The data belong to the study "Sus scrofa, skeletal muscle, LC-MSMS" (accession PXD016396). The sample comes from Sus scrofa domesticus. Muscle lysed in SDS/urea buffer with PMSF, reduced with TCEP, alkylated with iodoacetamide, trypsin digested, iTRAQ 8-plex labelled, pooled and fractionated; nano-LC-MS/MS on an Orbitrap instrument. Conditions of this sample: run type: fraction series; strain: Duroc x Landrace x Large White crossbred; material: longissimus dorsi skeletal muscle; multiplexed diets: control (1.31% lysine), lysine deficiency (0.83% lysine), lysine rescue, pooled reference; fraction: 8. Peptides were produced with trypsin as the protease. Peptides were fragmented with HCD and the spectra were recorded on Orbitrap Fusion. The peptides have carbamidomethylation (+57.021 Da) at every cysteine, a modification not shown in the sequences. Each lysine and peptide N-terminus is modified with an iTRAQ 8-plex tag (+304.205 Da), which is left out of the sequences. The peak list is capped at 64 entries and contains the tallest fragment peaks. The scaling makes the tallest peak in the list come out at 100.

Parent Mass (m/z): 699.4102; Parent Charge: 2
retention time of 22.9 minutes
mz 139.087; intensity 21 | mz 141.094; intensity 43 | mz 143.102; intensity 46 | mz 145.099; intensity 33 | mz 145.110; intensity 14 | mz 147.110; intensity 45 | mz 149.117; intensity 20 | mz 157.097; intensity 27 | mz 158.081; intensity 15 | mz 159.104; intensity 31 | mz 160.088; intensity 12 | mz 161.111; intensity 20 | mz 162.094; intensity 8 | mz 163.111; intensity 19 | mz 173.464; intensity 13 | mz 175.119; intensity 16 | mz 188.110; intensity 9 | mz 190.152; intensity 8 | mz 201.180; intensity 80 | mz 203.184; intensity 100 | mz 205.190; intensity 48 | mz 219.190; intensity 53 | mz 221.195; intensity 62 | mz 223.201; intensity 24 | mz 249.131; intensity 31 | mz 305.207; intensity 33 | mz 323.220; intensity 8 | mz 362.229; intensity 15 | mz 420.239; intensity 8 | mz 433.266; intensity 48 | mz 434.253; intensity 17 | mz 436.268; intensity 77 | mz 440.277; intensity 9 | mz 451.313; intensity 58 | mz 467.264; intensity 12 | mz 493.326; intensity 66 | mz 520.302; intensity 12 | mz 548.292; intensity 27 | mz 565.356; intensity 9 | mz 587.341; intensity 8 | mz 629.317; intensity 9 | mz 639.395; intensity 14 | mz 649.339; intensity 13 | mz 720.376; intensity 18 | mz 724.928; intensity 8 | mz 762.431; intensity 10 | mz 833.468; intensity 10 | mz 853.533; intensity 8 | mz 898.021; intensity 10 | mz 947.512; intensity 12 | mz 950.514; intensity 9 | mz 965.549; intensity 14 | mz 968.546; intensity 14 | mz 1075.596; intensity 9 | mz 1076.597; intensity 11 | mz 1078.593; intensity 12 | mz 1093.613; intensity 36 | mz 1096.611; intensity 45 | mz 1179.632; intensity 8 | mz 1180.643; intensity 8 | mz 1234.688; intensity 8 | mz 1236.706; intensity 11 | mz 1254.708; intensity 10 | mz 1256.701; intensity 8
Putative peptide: QSAELNK (probable)
Mods: only the fixed ones
Calculated mass: 1396.8136 Da
Mass error: -5.5 ppm
Matched intensity: 12%
Bond coverage: 5 of 6
Order not fixed by the main ion series: A3-E4
What each peak is: b1 = 433.27; y1 = 451.31; b2 = 520.30; y2 = 565.36; b4 = 720.38; b5 = 833.47; b6 = 947.51; y6 = 965.55